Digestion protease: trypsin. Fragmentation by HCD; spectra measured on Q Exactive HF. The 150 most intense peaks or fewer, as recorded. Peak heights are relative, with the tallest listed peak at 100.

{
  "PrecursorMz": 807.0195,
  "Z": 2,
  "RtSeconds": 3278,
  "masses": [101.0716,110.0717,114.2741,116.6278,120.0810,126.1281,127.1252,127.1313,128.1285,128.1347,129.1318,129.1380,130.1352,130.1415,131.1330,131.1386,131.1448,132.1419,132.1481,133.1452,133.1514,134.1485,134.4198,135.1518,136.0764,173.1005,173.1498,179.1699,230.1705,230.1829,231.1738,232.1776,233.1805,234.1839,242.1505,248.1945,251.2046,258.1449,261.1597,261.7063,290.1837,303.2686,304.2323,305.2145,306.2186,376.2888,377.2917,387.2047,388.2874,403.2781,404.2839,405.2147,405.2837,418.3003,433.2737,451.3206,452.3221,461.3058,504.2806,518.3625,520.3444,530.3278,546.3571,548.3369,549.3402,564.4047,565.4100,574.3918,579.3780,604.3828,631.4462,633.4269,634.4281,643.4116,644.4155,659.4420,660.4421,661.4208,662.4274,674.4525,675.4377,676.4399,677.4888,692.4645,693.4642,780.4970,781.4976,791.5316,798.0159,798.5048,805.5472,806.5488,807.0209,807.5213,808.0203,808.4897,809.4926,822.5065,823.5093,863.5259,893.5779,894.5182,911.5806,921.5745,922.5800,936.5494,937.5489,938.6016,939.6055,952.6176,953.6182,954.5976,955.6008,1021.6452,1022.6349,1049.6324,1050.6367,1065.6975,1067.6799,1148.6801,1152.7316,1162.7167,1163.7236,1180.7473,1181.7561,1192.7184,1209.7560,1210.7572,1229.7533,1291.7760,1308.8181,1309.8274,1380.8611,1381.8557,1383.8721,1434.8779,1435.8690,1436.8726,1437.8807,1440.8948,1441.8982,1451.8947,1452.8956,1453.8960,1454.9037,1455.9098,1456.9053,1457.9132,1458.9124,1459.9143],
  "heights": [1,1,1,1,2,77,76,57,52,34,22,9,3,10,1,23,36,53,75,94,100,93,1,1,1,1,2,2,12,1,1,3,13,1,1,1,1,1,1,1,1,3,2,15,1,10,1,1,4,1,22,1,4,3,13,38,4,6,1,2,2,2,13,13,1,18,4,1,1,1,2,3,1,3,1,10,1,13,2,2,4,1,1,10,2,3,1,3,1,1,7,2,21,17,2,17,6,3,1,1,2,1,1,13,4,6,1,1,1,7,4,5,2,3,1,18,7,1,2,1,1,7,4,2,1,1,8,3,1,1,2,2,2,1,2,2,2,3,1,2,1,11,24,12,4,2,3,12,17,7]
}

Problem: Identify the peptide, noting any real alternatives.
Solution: (+304.21)-VGSIFLQLK(+304.21)
P(correct): 0.99

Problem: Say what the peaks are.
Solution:
imm. Q 101.0716
imm. F 120.0810
tag reporter 126.1281
tag reporter 127.1252
tag reporter 127.1313
tag reporter 128.1285
tag reporter 128.1347
tag reporter 129.1318
tag reporter 129.1380
tag reporter 130.1352
tag reporter 130.1415
tag reporter 131.1330
tag reporter 131.1386
tag reporter 131.1448
tag reporter 132.1419
tag reporter 132.1481
tag reporter 133.1452
tag reporter 133.1514
tag reporter 134.1485
tag reporter 135.1518
internal LQ 242.1505
internal GSI 258.1449
internal IF 261.1597
whole tag 305.2145
whole tag iso1 306.2186
a1 376.2888
a1 iso1 377.2917
y4²⁺ 403.2781
b1 404.2839
internal GSIF 405.2147
b1 iso1 405.2837
y1 451.3206
y1 iso1 452.3221
b2 461.3058
a3 520.3444
b3-H2O 530.3278
b3 548.3369
b3 iso1 549.3402
y2 564.4047
y2 iso1 565.4100
a4 633.4269
a4 iso1 634.4281
b4-H2O 643.4116
b4-H2O iso1 644.4155
b4 661.4208
b4 iso1 662.4274
y3-H2O 674.4525
y3-NH3 675.4377
y3-NH3 iso1 676.4399
y3 692.4645
y3 iso1 693.4642
precursor-H2O²⁺ 798.0159
precursor-NH3²⁺ 798.5048
precursor²⁺ 807.0209
precursor²⁺ iso1 807.5213
precursor²⁺ iso2 808.0203
a6 893.5779
b6 921.5745
b6 iso1 922.5800
y5 952.6176
y5 iso1 953.6182
b7 1049.6324
b7 iso1 1050.6367
y6 1065.6975
y7 1152.7316
b8 1162.7167
b8 iso1 1163.7236
y8-NH3 1192.7184
y8 1209.7560
y8 iso1 1210.7572

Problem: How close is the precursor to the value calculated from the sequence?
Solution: The theoretical value, m/z 807.0177, yields a relative error of +2.2 ppm.

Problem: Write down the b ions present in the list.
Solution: b1, b2, b3, b4, b6, b7 and b8.